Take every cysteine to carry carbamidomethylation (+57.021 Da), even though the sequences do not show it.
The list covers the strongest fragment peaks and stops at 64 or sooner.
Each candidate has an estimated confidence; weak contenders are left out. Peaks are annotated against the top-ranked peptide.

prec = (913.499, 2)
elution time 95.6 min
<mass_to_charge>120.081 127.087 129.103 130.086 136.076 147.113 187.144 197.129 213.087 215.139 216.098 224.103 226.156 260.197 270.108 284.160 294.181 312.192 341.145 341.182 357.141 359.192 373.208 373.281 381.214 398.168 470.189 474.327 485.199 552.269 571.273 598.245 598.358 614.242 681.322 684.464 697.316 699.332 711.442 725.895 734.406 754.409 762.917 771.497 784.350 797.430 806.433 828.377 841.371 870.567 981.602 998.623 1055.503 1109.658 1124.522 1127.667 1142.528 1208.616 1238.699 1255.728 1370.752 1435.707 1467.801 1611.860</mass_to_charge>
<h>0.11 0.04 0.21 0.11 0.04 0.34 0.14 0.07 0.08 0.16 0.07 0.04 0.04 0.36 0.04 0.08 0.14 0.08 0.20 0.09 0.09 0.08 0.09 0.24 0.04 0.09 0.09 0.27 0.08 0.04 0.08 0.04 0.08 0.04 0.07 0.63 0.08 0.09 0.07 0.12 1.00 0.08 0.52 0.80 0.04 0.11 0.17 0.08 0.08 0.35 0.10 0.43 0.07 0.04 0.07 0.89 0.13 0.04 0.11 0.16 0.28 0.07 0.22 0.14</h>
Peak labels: 129.103: y1-H2O; 130.086: y1-NH3; 147.113: y1; 187.144: a2; 197.129: b2-H2O; 213.087: internal PN(deam); 215.139: b2; 260.197: y2; 270.108: internal GPN(deam); 284.160: b3-H2O; 294.181: internal PLT-H2O; 312.192: internal PLT; 341.145: internal PN(deam)Q; 341.182: b4-H2O; 357.141: internal SGPN(deam); 359.192: b4; 373.281: y3; 398.168: internal GPN(deam)Q; 470.189: internal PN(deam)QE; 474.327: y4; 571.273: b6; 598.245: internal PN(deam)QEQ; 681.322: b7-H2O; 684.464: y6; 697.316: internal PN(deam)QEQV; 699.332: b7; 725.895: y13-NH3^2+; 734.406: y13^2+; 754.409: y14-NH3^2+; 762.917: y14^2+; 771.497: y7; 797.430: y15-H2O^2+; 806.433: y15^2+; 828.377: b8; 870.567: y8; 981.602: y9-NH3; 998.623: y9; 1055.503: b10; 1109.658: y10-H2O; 1124.522: b11-H2O; 1127.667: y10; 1142.528: b11; 1238.699: y11-NH3; 1255.728: y11; 1370.752: y12; 1435.707: b14-H2O; 1467.801: y13; 1611.860: y15
Match: LTSGPN(deam)QEQVSPLTLLK (confidence 99%)
Modifications: deamidation on N6; Elemental formula: C80H136N20O28; Explained intensity: 91%; Source protein: Alpha-2-antiplasmin (SERPINF2, P08697); Protein's organism: Homo sapiens; Precursor neutral mass: 1824.983 Da; Stretches of unproven order: L1-T2, P12-L13

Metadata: Sampled organism(s): Homo sapiens. Sample details: extract: depleted plasma, basic reversed-phase peptide fraction; fraction: 3. Fragmentation method: HCD.